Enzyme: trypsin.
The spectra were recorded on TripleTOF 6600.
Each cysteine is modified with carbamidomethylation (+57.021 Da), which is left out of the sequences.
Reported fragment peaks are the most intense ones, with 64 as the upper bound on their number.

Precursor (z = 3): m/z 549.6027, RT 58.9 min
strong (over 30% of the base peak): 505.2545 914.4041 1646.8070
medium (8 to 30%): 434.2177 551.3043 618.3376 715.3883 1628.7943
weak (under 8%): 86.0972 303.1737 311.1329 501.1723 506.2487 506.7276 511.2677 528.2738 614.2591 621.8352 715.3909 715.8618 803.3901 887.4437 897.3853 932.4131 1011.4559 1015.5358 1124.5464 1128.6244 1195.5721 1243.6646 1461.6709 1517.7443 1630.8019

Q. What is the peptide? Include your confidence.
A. ESGMNLKGDPLAMQR
Confidence: 99%

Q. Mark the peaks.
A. 303.1737 is y2, 434.2177 is y3, 505.2545 is y4, 618.3376 is y5, 715.3909 is y6, 887.4437 is y8, 1015.5358 is y9, 1128.6244 is y10, 621.8352 is y11++, 715.8618 is y13++, 1517.7443 is y14, 932.4131 is b9, 501.1723 is b5-H2O, 614.2591 is b6-H2O, 914.4041 is b9-H2O, 1011.4559 is b10-H2O, 506.7276 is b10-NH3++, 1124.5464 is b11-H2O, 1195.5721 is b12-H2O, 1646.8070 is prec, 86.0972 is imm(L/I)

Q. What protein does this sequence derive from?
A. Chaperone protein DnaK (dnaK, C3K275), residues 247 to 261.

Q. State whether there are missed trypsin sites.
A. Total missed: 1 (after K7).

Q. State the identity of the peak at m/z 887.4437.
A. Ion y8 is the peak at m/z 887.4437: the last 8 residues (GDPLAMQR), charge 1+.